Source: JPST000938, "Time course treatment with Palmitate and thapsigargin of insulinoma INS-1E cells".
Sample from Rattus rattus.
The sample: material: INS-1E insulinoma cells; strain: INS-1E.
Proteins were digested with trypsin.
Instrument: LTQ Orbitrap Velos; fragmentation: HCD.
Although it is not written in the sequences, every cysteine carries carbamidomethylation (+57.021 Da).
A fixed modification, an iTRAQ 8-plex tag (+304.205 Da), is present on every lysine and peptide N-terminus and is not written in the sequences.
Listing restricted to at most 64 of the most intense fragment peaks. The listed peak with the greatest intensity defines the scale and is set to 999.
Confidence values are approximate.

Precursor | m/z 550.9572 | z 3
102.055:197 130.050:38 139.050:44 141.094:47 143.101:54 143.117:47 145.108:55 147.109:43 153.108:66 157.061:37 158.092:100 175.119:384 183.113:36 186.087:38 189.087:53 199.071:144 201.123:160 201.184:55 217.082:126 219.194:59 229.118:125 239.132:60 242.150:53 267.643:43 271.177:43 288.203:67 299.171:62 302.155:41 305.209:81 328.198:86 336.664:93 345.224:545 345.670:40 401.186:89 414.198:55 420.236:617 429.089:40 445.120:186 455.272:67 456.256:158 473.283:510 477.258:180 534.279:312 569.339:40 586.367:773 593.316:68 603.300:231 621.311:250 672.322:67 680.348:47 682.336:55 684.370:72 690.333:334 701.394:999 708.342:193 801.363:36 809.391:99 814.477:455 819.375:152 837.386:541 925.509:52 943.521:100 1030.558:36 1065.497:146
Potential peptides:
* N[+0.9840]GGSSELDLQGIR (prob. 0.99)
Formula: C61[13C]7H115N20[15N]O26 | Protein match: Canopy FGF signaling regulator 2 (Cnpy2, F7F9V5) | Protein positions: 112-124 | Precursor neutral mass: 1649.850 Da | Order not fixed by the main ion series: none
Fragment assignments:
m/z 175.119: y1
m/z 288.203: y2
m/z 345.224: y3
m/z 473.283: y4
m/z 586.367: y5
m/z 701.394: y6
m/z 814.477: y7
m/z 943.521: y8
m/z 1030.558: y9
m/z 420.236: b1
m/z 477.258: b2
m/z 534.279: b3
m/z 621.311: b4
m/z 708.342: b5
m/z 837.386: b6
m/z 1065.497: b8
m/z 158.092: y1-NH3
m/z 271.177: y2-NH3
m/z 328.198: y3-NH3
m/z 455.272: y4-H2O
m/z 456.256: y4-NH3
m/z 569.339: y5-NH3
m/z 684.370: y6-NH3
m/z 925.509: y8-H2O
m/z 603.300: b4-H2O
m/z 690.333: b5-H2O
m/z 819.375: b6-H2O
m/z 593.316: a4
m/z 680.348: a5
m/z 809.391: a6
m/z 186.087: internal QG
m/z 189.087: internal SE-CO
m/z 199.071: internal SE-H2O
m/z 201.123: internal LD-CO
m/z 217.082: internal SE
m/z 229.118: internal LD
m/z 242.150: internal LQ
m/z 299.171: internal LQG
m/z 414.198: internal DLQG
m/z 102.055: imm. E
m/z 305.209: tag ion